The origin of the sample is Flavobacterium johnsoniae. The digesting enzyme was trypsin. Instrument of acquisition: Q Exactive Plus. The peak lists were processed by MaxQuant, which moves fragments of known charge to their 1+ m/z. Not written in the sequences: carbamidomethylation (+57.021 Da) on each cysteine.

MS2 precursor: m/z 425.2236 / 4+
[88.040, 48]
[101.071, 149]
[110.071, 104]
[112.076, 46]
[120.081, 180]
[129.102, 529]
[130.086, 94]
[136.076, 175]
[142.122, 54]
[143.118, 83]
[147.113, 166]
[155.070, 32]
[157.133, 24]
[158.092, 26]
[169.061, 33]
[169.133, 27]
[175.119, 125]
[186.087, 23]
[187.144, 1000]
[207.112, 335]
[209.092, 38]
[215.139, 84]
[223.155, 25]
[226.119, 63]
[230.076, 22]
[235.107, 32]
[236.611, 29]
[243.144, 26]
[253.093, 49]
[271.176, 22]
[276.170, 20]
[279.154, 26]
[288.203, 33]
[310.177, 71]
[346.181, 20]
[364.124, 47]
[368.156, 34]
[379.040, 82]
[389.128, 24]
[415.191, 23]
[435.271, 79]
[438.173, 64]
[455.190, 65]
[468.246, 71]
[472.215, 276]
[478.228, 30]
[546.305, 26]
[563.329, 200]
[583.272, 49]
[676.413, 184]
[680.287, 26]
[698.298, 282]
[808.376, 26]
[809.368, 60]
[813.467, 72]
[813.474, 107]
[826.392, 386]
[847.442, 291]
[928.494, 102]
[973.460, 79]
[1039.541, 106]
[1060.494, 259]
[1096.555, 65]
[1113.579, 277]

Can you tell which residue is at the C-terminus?
Arginine, R.

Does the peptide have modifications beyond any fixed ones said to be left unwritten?
No.

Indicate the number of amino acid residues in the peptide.
It contains 14 residues.

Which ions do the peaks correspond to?
175.119 (y1); 288.203 (y2); 435.271 (y3); 563.329 (y4); 676.413 (y5); 813.474 (y6); 928.494 (y7); 1113.579 (y9); 243.144 (b2); 472.215 (b4); 236.611 (b4++); 158.092 (y1-NH3); 271.176 (y2-NH3); 546.305 (y4-NH3); 1096.555 (y9-NH3); 226.119 (b2-NH3); 455.190 (b4-NH3); 438.173 (internal GQDH); 88.040 (imm D); 101.071 (imm Q); 110.071 (imm H); 120.081 (imm F)

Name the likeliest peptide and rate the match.
1. NKNDLGQDHIQFLR | 99%

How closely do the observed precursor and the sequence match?
Theory gives m/z 425.2234; the error is then +0.5 ppm.